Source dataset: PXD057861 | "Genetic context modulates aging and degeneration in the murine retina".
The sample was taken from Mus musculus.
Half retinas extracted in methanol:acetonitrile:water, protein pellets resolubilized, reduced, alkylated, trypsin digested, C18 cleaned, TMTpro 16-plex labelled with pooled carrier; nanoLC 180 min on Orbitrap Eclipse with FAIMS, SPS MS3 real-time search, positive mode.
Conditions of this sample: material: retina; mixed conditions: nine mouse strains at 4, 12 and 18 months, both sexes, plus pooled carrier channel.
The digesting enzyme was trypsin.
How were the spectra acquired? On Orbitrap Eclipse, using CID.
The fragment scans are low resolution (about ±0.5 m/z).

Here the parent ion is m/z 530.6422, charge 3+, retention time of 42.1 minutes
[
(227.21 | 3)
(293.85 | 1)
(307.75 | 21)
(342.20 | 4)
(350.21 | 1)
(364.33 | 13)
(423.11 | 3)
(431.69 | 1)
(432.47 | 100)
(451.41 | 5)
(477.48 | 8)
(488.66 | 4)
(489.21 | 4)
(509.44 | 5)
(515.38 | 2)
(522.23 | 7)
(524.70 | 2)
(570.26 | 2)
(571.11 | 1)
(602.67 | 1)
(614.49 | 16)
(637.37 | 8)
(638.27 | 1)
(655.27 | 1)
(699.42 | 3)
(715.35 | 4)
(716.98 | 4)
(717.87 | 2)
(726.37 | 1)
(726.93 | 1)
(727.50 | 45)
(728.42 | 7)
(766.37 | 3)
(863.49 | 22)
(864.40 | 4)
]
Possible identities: {"[+304.2071]-TAHIPEDAK[+304.2071]": 0.99}
Modified residues: a TMTpro tag on the N-terminus and a TMTpro tag on K9 | Chemical formula: C58[13C]14H118N14[15N]4O21 | Monoisotopic mass: 1588.9070 Da | Backbone bonds with an ion: 6 of 8 | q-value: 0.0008 | Measured neutral mass: 1588.905 Da
Peak labels:
[
(227.21 | 3) <?>
(293.85 | 1) <?>
(307.75 | 21) <b3++>
(342.20 | 4) <?>
(350.21 | 1) <?>
(364.33 | 13) <b4++>
(423.11 | 3) <?>
(431.69 | 1) <?>
(432.47 | 100) <y5++>
(451.41 | 5) <y1>
(477.48 | 8) <b6++ or b2>
(488.66 | 4) <?>
(489.21 | 4) <y6++>
(509.44 | 5) <?>
(515.38 | 2) <?>
(522.23 | 7) <y2>
(524.70 | 2) <?>
(570.26 | 2) <b8++>
(571.11 | 1) <?>
(602.67 | 1) <?>
(614.49 | 16) <b3>
(637.37 | 8) <y3>
(638.27 | 1) <y3 isotope>
(655.27 | 1) <?>
(699.42 | 3) <?>
(715.35 | 4) <?>
(716.98 | 4) <?>
(717.87 | 2) <?>
(726.37 | 1) <?>
(726.93 | 1) <?>
(727.50 | 45) <b4>
(728.42 | 7) <b4 isotope>
(766.37 | 3) <y4>
(863.49 | 22) <y5>
(864.40 | 4) <y5 isotope>
]